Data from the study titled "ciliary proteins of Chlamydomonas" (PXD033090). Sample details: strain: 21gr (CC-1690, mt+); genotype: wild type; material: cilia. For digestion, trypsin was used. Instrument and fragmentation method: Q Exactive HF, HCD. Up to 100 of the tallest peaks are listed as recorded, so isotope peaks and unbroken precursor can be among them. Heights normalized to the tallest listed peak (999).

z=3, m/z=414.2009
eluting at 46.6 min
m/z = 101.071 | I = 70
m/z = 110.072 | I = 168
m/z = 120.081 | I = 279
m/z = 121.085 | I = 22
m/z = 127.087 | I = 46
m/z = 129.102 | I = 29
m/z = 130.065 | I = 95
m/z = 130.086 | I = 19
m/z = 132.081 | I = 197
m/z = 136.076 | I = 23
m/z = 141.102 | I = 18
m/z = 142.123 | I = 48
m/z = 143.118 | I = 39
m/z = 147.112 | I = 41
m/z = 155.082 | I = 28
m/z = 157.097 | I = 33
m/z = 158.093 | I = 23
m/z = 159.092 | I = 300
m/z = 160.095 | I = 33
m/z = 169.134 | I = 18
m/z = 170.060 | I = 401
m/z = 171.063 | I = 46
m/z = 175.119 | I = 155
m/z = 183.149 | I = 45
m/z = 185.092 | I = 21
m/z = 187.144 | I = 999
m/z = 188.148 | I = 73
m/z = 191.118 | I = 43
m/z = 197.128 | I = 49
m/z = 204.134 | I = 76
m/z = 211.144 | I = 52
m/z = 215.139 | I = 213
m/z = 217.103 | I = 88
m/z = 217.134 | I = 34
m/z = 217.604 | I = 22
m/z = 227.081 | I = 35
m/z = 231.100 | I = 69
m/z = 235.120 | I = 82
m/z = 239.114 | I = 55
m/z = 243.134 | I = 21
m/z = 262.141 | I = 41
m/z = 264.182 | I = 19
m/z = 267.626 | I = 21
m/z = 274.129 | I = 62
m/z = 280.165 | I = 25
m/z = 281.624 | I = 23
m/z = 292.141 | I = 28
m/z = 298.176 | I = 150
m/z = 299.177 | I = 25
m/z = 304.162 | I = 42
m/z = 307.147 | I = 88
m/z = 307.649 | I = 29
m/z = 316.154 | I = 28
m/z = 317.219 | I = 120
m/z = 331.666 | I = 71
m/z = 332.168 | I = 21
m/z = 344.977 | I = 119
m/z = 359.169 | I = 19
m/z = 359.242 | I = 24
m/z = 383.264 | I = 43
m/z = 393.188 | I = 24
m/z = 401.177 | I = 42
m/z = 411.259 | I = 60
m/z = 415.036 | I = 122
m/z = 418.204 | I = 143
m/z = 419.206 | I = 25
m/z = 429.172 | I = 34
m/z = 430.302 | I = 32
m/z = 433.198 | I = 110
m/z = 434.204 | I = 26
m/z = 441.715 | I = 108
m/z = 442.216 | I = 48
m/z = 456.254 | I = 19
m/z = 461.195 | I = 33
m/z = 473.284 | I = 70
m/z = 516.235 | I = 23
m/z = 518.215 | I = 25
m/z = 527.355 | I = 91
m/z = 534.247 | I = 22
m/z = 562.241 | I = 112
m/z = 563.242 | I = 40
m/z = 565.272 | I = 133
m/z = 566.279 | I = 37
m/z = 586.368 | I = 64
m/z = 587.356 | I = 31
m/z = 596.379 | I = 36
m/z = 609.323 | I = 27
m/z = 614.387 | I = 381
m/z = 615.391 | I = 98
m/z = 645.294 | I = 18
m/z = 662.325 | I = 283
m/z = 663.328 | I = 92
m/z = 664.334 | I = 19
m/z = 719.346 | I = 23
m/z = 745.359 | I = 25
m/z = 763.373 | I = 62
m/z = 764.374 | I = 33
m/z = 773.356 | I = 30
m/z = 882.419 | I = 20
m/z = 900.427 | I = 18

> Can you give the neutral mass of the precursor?
1239.581 Da, found by subtracting 1.00728 from the m/z and multiplying the difference by 3.

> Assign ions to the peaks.
175.119 y1 +R, 304.162 y2 +E, 418.204 y3 +N, 565.272 y4 +F, 662.325 y5 +P, 331.666 y5(2+), 763.373 y6 +T, 900.427 y7 +H, 158.093 y1-NH3, 401.177 y3-NH3, 645.294 y5-NH3, 745.359 y6-H2O, 882.419 y7-H2O, 441.715 y7-H2O(2+), 292.141 GPH internal, 359.169 PFN internal, 393.188 GPHT internal, 110.072 imm H, 120.081 imm F, 159.092 imm W, 121.085 imm F M+1, 160.095 imm W M+1, 332.168 y5(2+) M+1, 419.206 y3 M+1, 442.216 y7-H2O(2+) M+1, 566.279 y4 M+1, 663.328 y5 M+1, 664.334 y5 M+2, 764.374 y6 M+1

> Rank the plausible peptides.
WGPHTPFNER
ID confidence: 99%
Probable co-eluting peptide: TISPLLGK/2 at m/z 414.76, with 147.112 y1, 204.134 y2, 215.139 b2, 317.219 y3, 430.302 y4, 527.355 y5, 614.387 y6